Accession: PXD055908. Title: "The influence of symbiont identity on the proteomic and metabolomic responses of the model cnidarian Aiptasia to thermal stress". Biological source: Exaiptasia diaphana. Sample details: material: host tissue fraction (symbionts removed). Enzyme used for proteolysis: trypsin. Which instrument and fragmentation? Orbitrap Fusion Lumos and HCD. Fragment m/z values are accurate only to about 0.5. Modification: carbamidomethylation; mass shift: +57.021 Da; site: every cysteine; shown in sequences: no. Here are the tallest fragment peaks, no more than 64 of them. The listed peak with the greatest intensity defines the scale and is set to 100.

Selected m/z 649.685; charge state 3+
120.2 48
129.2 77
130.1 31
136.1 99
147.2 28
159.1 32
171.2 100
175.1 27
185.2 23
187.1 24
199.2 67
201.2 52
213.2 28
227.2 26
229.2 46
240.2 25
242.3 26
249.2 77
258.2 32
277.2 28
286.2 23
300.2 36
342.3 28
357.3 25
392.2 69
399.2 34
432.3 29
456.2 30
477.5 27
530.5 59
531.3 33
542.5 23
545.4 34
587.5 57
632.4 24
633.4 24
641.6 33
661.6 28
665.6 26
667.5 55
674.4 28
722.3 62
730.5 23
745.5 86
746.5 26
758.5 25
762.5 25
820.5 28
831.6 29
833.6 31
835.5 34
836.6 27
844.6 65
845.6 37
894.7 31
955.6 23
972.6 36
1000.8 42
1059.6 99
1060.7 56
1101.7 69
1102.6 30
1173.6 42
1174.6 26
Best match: LYDILGVNPEASASEIKK (almost certain, 99%)
Modified residues: none | Explained intensity: 33% | Protein match: DnaJ homolog subfamily A member 1 (A0A913XKV8) | Protein positions: 7-24 | Protein's organism: Exaiptasia diaphana | Order not fixed by the main ion series: L1-Y2, G6-V7, P9-E10, S12-K17
Annotated peaks: 129.2 is y1-18, 136.1 is imm. Y, 147.2 is y1, 249.2 is a2, 277.2 is b2, 392.2 is b3, 530.5 is y10^2, 587.5 is y11^2, 665.6 is y13^2, 722.3 is y14^2, 762.5 is y7, 833.6 is y8, 1059.6 is y10, 1060.7 is y10 isotope, 1173.6 is y11, 1174.6 is y11 isotope